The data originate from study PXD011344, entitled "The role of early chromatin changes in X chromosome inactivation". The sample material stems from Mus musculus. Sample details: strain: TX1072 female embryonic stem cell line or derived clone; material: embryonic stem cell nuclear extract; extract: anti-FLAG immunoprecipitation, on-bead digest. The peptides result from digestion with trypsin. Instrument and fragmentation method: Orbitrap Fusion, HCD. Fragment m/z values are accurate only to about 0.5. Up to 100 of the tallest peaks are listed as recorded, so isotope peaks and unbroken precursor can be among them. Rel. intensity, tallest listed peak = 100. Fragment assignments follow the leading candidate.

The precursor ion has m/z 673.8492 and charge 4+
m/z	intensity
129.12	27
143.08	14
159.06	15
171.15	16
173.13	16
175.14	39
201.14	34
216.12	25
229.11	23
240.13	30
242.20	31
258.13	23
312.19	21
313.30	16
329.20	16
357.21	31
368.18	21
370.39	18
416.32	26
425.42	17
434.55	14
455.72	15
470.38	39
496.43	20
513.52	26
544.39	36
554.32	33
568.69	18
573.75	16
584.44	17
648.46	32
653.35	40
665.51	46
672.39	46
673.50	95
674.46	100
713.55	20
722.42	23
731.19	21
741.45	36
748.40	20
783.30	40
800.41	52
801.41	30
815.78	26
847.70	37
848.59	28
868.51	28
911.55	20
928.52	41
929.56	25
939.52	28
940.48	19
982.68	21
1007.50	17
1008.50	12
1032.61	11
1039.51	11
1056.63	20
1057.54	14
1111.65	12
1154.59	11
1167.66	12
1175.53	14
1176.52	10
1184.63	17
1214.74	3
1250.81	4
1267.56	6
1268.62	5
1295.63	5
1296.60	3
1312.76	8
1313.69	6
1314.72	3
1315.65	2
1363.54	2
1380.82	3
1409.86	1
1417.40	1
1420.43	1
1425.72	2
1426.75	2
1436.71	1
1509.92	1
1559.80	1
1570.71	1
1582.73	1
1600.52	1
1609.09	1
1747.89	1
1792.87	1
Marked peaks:
- y1 or b2, 175.14
- b3, 312.19
- y3, 416.32
- b8++, 434.55
- b9++, 470.38
- y4, 544.39
- b5, 554.32
- b6, 653.35
- y11++, 713.55
- b7-H2O, 722.42
- y6, 800.41
- y6 M+1, 801.41
- b8, 868.51
- y7-NH3 or a9, 911.55
- y7, 928.52
- y7 M+1, 929.56
- b9, 939.52
- b9 M+1, 940.48
- y8-NH3, 1039.51
- y8, 1056.63
- y8 M+1, 1057.54
- b11, 1154.59
- y9-NH3, 1167.66
- y9, 1184.63
- b12, 1267.56
- b12 M+1, 1268.62
- y10-NH3, 1295.63
- y10-NH3 M+1, 1296.60
- y10, 1312.76
- y10 M+1, 1313.69
- b13, 1380.82
- y11, 1425.72
- y11 M+1, 1426.75
Hits:
1. SSHIEVSQASQLLQQQQQQQQLR, probability 99%
Formula: C111H186N38O40
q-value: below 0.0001
From protein: Nuclear receptor corepressor 1 (Ncor1, Q5RIM6)
Organism: Mus musculus
Precursor neutral mass: 2691.368 Da
Order not fixed by the main ion series: S1-H3, I4-E5, S7-Q8, S10-Q11, Q21-R23